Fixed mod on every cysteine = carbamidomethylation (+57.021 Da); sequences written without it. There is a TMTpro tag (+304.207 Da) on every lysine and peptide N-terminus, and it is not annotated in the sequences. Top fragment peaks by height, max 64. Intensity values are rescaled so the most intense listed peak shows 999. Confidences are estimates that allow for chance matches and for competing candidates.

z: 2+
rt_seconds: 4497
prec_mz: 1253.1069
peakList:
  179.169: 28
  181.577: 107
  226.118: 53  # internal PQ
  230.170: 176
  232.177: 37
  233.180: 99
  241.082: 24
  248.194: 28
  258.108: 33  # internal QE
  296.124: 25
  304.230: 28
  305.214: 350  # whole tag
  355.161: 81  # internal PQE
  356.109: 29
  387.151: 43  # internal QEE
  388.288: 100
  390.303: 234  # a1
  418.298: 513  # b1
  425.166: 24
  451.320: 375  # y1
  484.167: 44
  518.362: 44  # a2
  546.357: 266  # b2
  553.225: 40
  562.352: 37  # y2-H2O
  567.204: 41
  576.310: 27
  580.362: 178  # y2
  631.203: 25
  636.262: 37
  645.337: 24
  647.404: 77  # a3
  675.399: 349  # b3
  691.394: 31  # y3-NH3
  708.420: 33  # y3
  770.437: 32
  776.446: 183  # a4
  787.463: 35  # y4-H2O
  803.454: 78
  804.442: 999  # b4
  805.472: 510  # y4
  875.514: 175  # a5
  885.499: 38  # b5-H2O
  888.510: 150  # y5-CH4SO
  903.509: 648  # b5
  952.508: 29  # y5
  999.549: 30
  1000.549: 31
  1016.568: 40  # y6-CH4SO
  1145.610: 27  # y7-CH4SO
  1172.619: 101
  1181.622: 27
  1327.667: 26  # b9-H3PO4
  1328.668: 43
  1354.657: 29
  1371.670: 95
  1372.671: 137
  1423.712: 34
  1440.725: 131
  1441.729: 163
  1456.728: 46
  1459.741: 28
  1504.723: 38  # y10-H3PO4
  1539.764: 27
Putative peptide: LQEEVPS(ph)EEQM(ox)PQEK
Posterior probability: 0.99
Runners-up: -
Mods: phosphorylation on S7 and oxidation on M11; Chemical formula: C91[13C]14H172N21[15N]4O40PS; Precursor mass error: -0.4 ppm; Share of listed intensity explained: 74%; Species: Mus musculus; Neutral mass: 2504.199 Da; Order not fixed by the main ion series: P6-Q10

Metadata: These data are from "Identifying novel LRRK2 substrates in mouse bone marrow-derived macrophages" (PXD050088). Species of origin: Mus musculus. The study asks how the Parkinson's disease-linked LRRK2 G2019S variant, and a kinase-dead D1994A mutant, change LRRK2 substrate phosphorylation in mouse bone marrow-derived macrophages after lysosomal damage. Wild-type and mutant macrophages, untreated or treated with LLOMe, were compared by TMTpro 16-plex proteomics and phosphoproteomics with four replicates per condition. Experimental condition: material: bone marrow-derived macrophages. Proteolysis: trypsin. How were the spectra acquired? On Orbitrap Eclipse, using HCD.